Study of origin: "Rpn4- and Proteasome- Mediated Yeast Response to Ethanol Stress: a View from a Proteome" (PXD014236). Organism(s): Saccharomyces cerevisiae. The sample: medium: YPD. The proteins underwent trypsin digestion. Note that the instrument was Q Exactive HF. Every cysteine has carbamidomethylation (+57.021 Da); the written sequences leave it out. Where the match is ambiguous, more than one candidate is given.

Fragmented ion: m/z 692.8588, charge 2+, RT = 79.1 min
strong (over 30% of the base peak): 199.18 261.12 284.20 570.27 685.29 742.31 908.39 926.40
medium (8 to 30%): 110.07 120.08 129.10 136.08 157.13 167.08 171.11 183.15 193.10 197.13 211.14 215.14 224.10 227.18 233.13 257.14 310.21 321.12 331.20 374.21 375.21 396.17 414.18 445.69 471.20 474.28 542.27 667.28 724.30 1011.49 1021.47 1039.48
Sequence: HFEGVDGPSILIT - 0.99
Mods: none; Elemental formula: C63H97N15O20; Calculated mass: 1383.7034 Da; Bond coverage: 7 of 12; Taxon: Saccharomyces cerevisiae; Measured neutral mass: 1383.703 Da; Peptide ends: one end was not made by the enzyme; Order not shown by the fragments: H1-E3, P8-S9, L11-T13
Interpreted peaks: 414.18: b3 +HFE; 471.20: b4 +G; 570.27: b5 +V; 685.29: b6 +D; 742.31: b7 +G; 926.40: b9 +PS; 1039.48: b10 +I; 215.14: y2-H2O; 396.17: b3-H2O; 667.28: b6-H2O; 724.30: b7-H2O; 908.39: b9-H2O; 1021.47: b10-H2O; 257.14: a2; 542.27: a5; 1011.49: a10; 199.18: int(IL-CO); 227.18: int(IL); 110.07: imm H; 120.08: imm F